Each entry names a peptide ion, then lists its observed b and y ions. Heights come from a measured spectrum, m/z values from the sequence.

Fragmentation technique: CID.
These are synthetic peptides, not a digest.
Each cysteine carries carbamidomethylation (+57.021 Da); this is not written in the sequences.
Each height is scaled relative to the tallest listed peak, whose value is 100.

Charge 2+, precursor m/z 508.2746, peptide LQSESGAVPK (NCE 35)
242.15: 36.0% b2; 244.17: 22.0% y2; 329.18: 4.0% b3; 343.23: 4.0% y3; 414.27: 2.0% y4; 451.73: 8.0% y9++; 458.22: 3.0% b4; 471.29: 4.0% y5;
558.32: 8.0% y6; 673.32: 2.0% b7; 687.37: 9.0% y7; 772.38: 15.0% b8; 774.40: 100.0% y8; 869.44: 2.0% b9

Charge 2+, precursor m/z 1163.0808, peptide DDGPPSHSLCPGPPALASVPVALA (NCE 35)
470.30: 53.0% y5; 569.22: 7.0% b6; 656.40: 6.0% y7; 659.28: 1.0% b13++; 706.28: 3.0% b7; 707.81: 5.0% b14++; 727.43: 3.0% y8; 743.33: 2.0% b15++;
793.31: 2.0% b8; 799.87: 7.0% b16++; 835.39: 5.0% b17++; 840.52: 6.0% y9; 878.90: 6.0% b18++; 906.40: 17.0% b9; 911.56: 2.0% y10; 922.49: 3.0% y19++;
928.44: 26.0% b19++; 971.02: 4.0% y20++; 976.96: 11.0% b20++; 1008.61: 7.0% y11; 1019.54: 4.0% y21++; 1026.50: 21.0% b21++; 1048.05: 19.0% y22++; 1062.01: 42.0% b22++;
1066.43: 84.0% b10; 1105.66: 28.0% y12; 1118.56: 96.0% b23++; 1220.50: 16.0% b12; 1259.74: 67.0% y14; 1317.55: 4.0% b13; 1419.77: 16.0% y15; 1485.64: 11.0% b15;
1598.73: 16.0% b16; 1619.88: 1.0% y17; 1669.76: 20.0% b17; 1756.80: 7.0% b18; 1855.86: 100.0% b19

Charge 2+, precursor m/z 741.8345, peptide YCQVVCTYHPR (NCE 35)
272.17: 41.2% y2; 324.10: 25.9% b2; 409.23: 34.1% y3; 417.19: 5.9% y6++; 452.16: 16.5% b3; 466.72: 51.8% y7++; 516.26: 4.7% y8++; 551.23: 30.6% b4;
572.29: 36.5% y4; 580.29: 16.5% y9++; 606.25: 2.4% b9++; 650.30: 20.0% b5; 660.30: 28.2% y10++; 673.34: 31.8% y5; 810.33: 7.1% b6; 833.37: 98.8% y6;
911.38: 5.9% b7; 932.44: 100.0% y7; 1031.51: 43.5% y8; 1074.44: 12.9% b8; 1159.57: 37.6% y9; 1211.50: 60.0% b9; 1308.55: 4.7% b10

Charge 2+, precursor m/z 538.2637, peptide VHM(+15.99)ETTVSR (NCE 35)
175.12: 4.0% y1; 237.13: 60.0% b2; 262.15: 6.0% y2; 346.68: 10.0% y6++; 361.22: 4.0% y3; 384.17: 12.0% b3; 420.20: 6.0% y7++; 451.21: 4.0% b8++;
462.27: 8.0% y4; 488.73: 100.0% y8++; 513.21: 6.0% b4; 563.31: 14.0% y5; 614.26: 2.0% b5; 692.36: 34.0% y6; 715.31: 4.0% b6; 814.38: 6.0% b7;
839.39: 96.0% y7; 901.41: 6.0% b8

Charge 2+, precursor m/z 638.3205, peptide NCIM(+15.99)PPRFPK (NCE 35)
244.17: 11.6% y2; 275.08: 16.3% b2; 371.22: 4.7% y6++; 388.16: 16.3% b3; 391.23: 4.7% y3; 443.21: 4.7% b7++; 444.74: 7.0% y7++; 501.28: 9.3% y8++;
535.20: 32.6% b4; 547.34: 9.3% y4; 565.27: 11.6% b9++; 581.30: 23.3% y9++; 632.25: 14.0% b5; 644.39: 2.3% y5; 729.31: 2.3% b6; 741.44: 100.0% y6;
885.41: 4.7% b7; 888.48: 30.2% y7; 1001.56: 11.6% y8; 1032.48: 18.6% b8; 1129.53: 4.7% b9